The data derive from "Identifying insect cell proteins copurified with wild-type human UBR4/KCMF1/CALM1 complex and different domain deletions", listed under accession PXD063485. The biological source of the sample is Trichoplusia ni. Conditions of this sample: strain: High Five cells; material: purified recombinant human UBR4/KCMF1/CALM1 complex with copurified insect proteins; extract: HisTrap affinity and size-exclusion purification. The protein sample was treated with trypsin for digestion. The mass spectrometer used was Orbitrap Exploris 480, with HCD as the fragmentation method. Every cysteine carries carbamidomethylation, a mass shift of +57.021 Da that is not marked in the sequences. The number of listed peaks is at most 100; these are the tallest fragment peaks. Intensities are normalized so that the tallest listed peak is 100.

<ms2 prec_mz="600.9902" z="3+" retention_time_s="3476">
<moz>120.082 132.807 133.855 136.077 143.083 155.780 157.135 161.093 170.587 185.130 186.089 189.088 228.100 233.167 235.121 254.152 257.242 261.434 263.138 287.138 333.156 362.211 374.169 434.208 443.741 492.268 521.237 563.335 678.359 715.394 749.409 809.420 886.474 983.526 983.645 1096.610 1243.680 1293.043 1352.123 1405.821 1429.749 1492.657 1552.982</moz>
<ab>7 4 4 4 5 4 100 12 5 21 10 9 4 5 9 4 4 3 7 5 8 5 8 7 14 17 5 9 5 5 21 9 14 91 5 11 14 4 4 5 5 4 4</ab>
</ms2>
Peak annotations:
563.335  y4
749.409  y5
886.474  y6
443.741  y6++
983.526  y7
492.268  y7++
1096.610  y8
1243.680  y9
185.130  b2
254.152  b3-H2O
157.135  a2
161.093  int(ST-CO)
186.089  int(GQ)
189.088  int(ST)
235.121  int(PH)
287.138  int(TGQ)
333.156  int(GQF)
374.169  int(STGQ)
434.208  int(TGQF)
809.420  int(PHWFLQ)
120.082  Imm-F
Proposed peptides:
  AISTGQFLPHWFLQR (99%)
Modified residues: none; Chemical formula: C86H125N23O20; Precursor mass error: +0.9 ppm; Intensity explained: 80%; Backbone bonds with an ion: 7 of 14; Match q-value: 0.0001; From protein: Uncharacterized protein LOC113501534 (LOC113501534, A0A7E5WCY4); Protein positions: 58-72; Taxon: Trichoplusia ni